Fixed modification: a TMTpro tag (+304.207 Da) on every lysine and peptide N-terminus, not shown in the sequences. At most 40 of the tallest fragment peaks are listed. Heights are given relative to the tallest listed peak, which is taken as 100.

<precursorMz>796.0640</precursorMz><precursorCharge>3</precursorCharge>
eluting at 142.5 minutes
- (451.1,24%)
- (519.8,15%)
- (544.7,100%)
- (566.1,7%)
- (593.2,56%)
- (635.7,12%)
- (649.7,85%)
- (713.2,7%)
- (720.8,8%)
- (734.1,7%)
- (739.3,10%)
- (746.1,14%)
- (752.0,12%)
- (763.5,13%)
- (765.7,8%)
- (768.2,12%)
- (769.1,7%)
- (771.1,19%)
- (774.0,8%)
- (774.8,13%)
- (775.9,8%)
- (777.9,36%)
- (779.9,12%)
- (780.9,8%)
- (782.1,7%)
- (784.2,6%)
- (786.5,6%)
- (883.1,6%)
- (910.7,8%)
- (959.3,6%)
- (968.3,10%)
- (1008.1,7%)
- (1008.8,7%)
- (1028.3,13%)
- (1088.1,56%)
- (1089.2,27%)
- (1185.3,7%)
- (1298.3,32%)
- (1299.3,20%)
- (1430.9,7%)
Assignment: TEGIGM[+15.9949]EFIPDYM[+15.9949]DK, probability 0.90
Mods: oxidation on M6 and oxidation on M13
Precursor error: -1.2 ppm
Explained intensity: 66%
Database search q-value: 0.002
Measured neutral mass: 2385.170 Da
Matched peaks: 451.1 -> y(1); 519.8 -> b(7)^2; 544.7 -> y(6)^2; 566.1 -> y(2); 593.2 -> b(8)^2; 649.7 -> b(9)^2; 713.2 -> y(3); 734.1 -> a(5); 739.3 -> y(9)^2; 910.7 -> b(13)^2; 959.3 -> b(14)-H2O^2; 968.3 -> b(14)^2; 1088.1 -> y(6); 1089.2 -> y(6) M+1; 1185.3 -> b(8); 1298.3 -> b(9); 1299.3 -> b(9) M+1

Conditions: Sample: Bacillus phage SPO1. The study asks which proteins in Bacillus phage SPO1-infected cell lysate bind the bacterial immune signal 3′3′-cGAMP, as part of discovering the anti-CBASS protein Acb4. Lysates were incubated with buffer, 3′3′-cGAMP or 3′3′-cGG, heated across a temperature gradient, and the soluble proteins were compared by TMT-multiplexed proteome integral solubility alteration (PISA) proteomics. Experimental condition: material: phage-infected cell lysate; extract: soluble protein after heat treatment (PISA); multiplexed conditions: buffer control, 3′3′-cGAMP 200 µM, 3′3′-cGG 200 µM; heat gradient 48–58 °C. Proteins were digested with trypsin. Spectra from Orbitrap Eclipse, fragmentation method CID. MS2 resolution: low (0.5 m/z tolerance).